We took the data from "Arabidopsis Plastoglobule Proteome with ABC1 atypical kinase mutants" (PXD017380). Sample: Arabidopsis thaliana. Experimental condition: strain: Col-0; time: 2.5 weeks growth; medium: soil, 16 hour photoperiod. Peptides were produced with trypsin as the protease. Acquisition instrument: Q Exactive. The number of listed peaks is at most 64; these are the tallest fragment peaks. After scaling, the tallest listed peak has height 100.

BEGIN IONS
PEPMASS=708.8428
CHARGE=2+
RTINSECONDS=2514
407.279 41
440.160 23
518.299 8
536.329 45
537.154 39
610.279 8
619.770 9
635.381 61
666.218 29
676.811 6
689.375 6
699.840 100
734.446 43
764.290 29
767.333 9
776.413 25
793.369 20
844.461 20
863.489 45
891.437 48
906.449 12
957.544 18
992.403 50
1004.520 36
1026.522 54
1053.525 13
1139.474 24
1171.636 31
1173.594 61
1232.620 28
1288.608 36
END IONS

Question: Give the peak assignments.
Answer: y4-H2O 518.299 | y5 635.381 | b5-NH3 666.218 | prec-H2O^2 699.840 | y6 734.446 | b6-H2O 764.290 | y7 863.489 | b8-H2O 992.403 | y8 1026.522 | b9-H2O 1139.474 | y9 1173.594 | y10 1288.608

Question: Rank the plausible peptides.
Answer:
  QDFM[+31.9898]EVVEFLK, probability 90%

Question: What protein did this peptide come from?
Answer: ATP-dependent zinc metalloprotease FTSH 2, chloroplastic (FTSH2, O80860), residues 237 to 247; it is shared, with other genes numbering 5.

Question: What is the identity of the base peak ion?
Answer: m/z 699.840, ion prec-H2O^2, the whole peptide after loss of water.

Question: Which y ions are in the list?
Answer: y5, y6, y7, y8, y9 and y10.